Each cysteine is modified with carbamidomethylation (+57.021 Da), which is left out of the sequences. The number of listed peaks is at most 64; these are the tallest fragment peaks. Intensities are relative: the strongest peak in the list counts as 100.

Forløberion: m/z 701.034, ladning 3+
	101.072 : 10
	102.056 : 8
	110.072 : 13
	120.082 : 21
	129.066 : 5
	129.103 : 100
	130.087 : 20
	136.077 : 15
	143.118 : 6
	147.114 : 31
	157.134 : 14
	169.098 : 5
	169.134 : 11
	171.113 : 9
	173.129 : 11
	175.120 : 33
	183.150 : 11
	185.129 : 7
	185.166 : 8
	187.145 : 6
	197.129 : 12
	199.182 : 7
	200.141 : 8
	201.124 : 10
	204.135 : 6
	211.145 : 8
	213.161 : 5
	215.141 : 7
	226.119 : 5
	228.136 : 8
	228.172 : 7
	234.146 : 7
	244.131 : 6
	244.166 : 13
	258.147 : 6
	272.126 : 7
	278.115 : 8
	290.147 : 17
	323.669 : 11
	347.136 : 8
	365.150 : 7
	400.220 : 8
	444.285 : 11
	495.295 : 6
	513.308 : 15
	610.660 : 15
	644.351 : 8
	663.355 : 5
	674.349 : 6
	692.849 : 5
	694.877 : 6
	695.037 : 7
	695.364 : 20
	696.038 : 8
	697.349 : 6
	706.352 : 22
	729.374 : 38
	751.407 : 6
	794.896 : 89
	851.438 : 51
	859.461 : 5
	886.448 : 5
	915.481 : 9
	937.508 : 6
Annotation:
m/z 175.120: y1
m/z 290.147: y2
m/z 323.669: y5^2+
m/z 729.374: y13^2+
m/z 794.896: y14^2+
m/z 851.438: y15^2+
m/z 915.481: y16^2+
m/z 610.660: y16^3+
m/z 272.126: b3
m/z 400.220: b4
m/z 513.308: b5
m/z 644.351: b6
m/z 495.295: b5-18
m/z 244.131: a3
m/z 695.037: precursor-18^3+
m/z 695.364: precursor-17^3+
m/z 101.072: Q immonium
m/z 102.056: E immonium
Best match: N[+0.9840]GVKIMGTSPLQIDRAEDR (90%)
Mods: deamidation on N1
Molecular formula: C87H149N27O31S
Monoisotopic mass: 2100.0634 Da
Cleavages seen: 7 of 18
Precursor neutral mass: 2100.080 Da
Residues whose order the peaks leave open: N1-V3, G7-D14, R15-E17

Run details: Organism: Homo sapiens. Recorded for this sample: method: Q Exactive, LC-MS/MS. The digest was prepared with trypsin. Fragmentation = HCD.